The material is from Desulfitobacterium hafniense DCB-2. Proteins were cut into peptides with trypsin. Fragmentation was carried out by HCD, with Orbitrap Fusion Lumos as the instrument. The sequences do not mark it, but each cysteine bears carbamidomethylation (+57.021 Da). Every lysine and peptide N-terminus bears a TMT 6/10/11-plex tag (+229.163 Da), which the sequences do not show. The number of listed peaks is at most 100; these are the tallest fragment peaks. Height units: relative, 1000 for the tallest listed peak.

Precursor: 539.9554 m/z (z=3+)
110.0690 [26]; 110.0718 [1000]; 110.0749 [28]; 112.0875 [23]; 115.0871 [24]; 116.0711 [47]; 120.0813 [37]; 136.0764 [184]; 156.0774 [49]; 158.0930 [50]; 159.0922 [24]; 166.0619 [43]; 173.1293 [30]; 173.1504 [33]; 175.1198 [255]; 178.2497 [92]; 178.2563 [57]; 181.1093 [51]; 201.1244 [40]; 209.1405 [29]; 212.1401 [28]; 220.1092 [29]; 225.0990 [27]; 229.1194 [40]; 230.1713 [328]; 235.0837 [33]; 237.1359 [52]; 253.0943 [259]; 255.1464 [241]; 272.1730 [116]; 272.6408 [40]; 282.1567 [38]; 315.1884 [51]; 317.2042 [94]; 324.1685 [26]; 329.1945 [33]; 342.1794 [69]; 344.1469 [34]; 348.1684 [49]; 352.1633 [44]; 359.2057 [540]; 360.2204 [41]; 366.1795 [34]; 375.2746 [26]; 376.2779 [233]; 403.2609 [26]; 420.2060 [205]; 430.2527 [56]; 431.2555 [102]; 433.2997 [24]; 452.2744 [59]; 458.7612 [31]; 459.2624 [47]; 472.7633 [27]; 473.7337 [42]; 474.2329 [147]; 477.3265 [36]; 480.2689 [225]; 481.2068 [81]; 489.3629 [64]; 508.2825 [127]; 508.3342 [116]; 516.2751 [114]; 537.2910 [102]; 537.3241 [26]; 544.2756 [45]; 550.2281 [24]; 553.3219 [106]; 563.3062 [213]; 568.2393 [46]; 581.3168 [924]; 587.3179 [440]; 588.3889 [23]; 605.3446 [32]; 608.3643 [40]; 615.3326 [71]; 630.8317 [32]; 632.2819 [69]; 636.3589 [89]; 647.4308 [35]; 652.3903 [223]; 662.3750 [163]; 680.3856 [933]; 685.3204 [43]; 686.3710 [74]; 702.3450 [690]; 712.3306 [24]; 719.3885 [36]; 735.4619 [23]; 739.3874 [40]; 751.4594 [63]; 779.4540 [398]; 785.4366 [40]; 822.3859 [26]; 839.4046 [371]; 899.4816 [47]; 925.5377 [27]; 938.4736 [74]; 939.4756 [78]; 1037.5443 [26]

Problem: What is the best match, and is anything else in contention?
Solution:
* SYTVVHDLDSPR, probability 0.99

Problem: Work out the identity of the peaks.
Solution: y1 = 175.12, y2 = 272.17, y3 = 359.21, y4 = 474.23, y5 = 587.32, y6 = 702.35, y7 = 839.40, y7^2+ = 420.21, y8 = 938.47, y9 = 1037.54, b1 = 317.20, b2 = 480.27, b3 = 581.32, b4 = 680.39, b5 = 779.45, b6^2+ = 458.76, b7^2+ = 516.28, y1-NH3 = 158.09, y2-NH3 = 255.15, y3-NH3 = 342.18, y6-NH3 = 685.32, y7-NH3 = 822.39, b3-H2O = 563.31, b4-H2O = 662.38, a2 = 452.27, a3 = 553.32, a4 = 652.39, a5 = 751.46, internal TV-CO = 173.13, internal TV = 201.12, internal VH-CO = 209.14, internal HD-CO = 225.10, internal DL = 229.12, internal VH = 237.14, internal HD = 253.09, internal DLD = 344.15, internal VHD = 352.16, internal HDL = 366.18, internal HDLD = 481.21, immonium H = 110.07, immonium R-NH3 = 112.09, immonium Y = 136.08, intact tag = 230.17, y8 isotope = 939.48

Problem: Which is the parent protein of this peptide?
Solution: ATP-dependent endonuclease of the OLD family-like protein (Dhaf_4449, B8FVQ2), residues 438 to 449.

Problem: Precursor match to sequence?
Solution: Calculation gives m/z 539.9527, hence an error of +5.1 ppm.

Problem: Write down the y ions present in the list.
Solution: y1, y2, y3, y4, y5, y6, y7, y8 and y9.